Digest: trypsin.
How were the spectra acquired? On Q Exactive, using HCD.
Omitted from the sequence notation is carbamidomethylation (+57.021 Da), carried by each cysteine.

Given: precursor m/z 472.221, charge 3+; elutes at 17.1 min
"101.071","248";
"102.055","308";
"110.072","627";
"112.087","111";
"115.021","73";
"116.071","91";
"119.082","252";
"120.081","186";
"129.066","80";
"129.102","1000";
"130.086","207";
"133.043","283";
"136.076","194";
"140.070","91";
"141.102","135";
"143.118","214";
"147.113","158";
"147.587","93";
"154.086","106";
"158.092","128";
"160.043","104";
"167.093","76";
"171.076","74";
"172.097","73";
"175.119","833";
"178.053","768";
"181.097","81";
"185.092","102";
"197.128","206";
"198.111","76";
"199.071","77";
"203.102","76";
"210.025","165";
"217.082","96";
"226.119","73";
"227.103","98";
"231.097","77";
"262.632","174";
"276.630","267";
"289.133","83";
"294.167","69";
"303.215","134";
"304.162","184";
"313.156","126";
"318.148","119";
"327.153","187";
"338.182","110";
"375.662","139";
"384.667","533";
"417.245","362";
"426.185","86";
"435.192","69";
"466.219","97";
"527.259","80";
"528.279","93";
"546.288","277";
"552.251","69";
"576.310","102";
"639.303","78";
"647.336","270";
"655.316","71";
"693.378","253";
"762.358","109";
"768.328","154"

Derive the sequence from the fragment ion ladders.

The precursor at m/z 472.221 with charge 3+ has a neutral mass of 1413.641 Da.

The y series goes from the C-terminus, and its starting value is water plus a proton (19.018):
y1 175.119: +156.101 = R
y2 304.162: +129.043 = E
y3 417.245: +113.083 = L/I
y4 546.288: +129.043 = E
y5 647.336: +101.048 = T
y6 762.358: +115.022 = D
Step from the final y ion to the whole peptide (MH+): 652.29 = an open gap

Stepping through the b ions from the N-terminus, beginning from a proton (1.007):
b2 294.167: +293.160 = a gap that could be H + R
b4 552.251: +258.084 = perhaps E + E
b6 768.328: +216.077 = a gap that could be D + T, or E + S

The complement of y 762.358 lies 101.05 from b 552.251: T

What the steps support is <293.160><258.084>TDTELER; they leave the rest open. Leu and Ile weigh the same, so both are written L.

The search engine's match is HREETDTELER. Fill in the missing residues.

- HR: calculated 293.160, observed 293.160
- EE: calculated 258.085, observed 258.084
The peptide's calculated mass is 1413.648 Da.

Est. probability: 99%
Interpreted peaks:
175.119  y1+
110.072  imm. H
384.667  b6++
417.245  y3+
102.055  imm. E
546.288  y4+
647.336  y5+
276.630  b4++
327.153  b5++
304.162  y2+
768.328  b6+
375.662  b6-H2O++
158.092  y1-NH3+
318.148  b5-H2O++
112.087  imm. R-NH3
762.358  y6+
466.219  parent-H2O+++
217.082  internal TD
147.587  b2++
528.279  y4-H2O+
426.185  b7-H2O++
639.303  y10++
199.071  internal TD-H2O
231.097  internal ET
203.102  b3-H2O++
435.192  b7++
552.251  b4+
294.167  b2+